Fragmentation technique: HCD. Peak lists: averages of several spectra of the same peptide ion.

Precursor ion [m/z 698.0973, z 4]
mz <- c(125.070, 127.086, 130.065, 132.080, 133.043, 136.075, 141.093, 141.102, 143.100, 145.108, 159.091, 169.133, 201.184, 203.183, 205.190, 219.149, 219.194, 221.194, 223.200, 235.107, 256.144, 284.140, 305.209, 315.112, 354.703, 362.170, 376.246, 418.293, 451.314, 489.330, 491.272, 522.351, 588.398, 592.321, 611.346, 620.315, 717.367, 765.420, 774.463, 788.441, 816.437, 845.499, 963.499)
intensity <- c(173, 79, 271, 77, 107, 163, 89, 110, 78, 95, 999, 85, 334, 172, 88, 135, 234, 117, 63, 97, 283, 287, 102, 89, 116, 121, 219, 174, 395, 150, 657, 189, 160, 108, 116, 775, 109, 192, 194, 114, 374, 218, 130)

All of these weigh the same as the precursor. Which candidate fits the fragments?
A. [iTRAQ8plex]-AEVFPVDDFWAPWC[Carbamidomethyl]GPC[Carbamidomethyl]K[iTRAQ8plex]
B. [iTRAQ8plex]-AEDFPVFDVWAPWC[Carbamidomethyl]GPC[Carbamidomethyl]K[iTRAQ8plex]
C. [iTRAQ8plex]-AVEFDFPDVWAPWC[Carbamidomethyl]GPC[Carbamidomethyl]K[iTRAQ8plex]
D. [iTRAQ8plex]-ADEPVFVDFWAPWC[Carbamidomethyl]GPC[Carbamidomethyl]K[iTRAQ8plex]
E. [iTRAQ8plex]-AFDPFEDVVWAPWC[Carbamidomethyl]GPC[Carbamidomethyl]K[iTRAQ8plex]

Candidate D. Looking at matched b and y ions, we get 5 for A, 7 for B, 5 for C, 10 for D and 5 for E.

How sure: near certain, 99%
Fragment assignments:
133.04: C(cam) immonium
159.09: W immonium
256.14: internal PW-CO
284.14: internal PW
305.21: whole tag
315.11: internal C[Carbamidomethyl]GP
354.70: y3++
362.17: internal FVD
376.25: b1
451.31: y1
491.27: b2
592.32: a3
611.35: y2
620.32: b3
717.37: b4
765.42: y4
788.44: a5
816.44: b5
963.50: b6